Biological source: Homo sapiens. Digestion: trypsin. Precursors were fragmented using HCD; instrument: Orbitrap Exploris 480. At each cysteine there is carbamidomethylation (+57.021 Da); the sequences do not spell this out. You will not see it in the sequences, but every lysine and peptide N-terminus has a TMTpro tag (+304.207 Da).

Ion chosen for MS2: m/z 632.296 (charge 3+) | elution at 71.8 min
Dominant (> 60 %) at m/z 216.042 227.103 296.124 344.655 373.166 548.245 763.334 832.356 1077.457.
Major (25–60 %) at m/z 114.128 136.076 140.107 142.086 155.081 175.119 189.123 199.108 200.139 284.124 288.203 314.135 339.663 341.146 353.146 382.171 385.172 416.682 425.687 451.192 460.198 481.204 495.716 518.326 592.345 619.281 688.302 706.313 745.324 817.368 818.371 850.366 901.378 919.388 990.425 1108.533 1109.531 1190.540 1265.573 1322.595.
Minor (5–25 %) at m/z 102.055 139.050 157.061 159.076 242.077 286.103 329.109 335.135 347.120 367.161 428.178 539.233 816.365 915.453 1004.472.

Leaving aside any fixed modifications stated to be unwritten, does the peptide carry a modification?
Yes, this peptide has phosphorylation on Y1.

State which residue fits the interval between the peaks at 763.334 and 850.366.
Peak-to-peak difference 87.032; matches serine (S), residue mass 87.032.

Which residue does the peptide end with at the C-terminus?
Residue: alanine (A).

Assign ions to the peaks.
y2 = 189.12 | b1 = 548.25 | b2 = 619.28 | b3 = 706.31 | b4 = 763.33 | b5 = 850.37 | b10 = 1265.57 | b11 = 1322.60 | b3-H2O = 688.30 | b4-H2O = 745.32 | b5-H2O = 832.36 | b6-H2O = 919.39 | b7-H2O = 990.43 | b8-H2O = 1077.46 | b9-H2O = 1190.54 | int GPE = 284.12 | int PES-H2O = 296.12 | int PES = 314.14 | int GGPE = 341.15 | int PESA = 385.17 | E immonium = 102.06 | Y immonium = 136.08 | Y(ph) immonium = 216.04

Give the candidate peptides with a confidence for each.
Y[+79.9663]ASGSSASLGGPESAVA (high)

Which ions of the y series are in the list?
y2.

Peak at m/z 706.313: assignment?
Peak at m/z 706.313, assigned b3: the first 3 residues (YAS), charge 1+.

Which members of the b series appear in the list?
b1, b2, b3, b4, b5, b10 and b11.

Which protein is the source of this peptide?
Plectin (PLEC, Q15149), residues 4668 to 4684.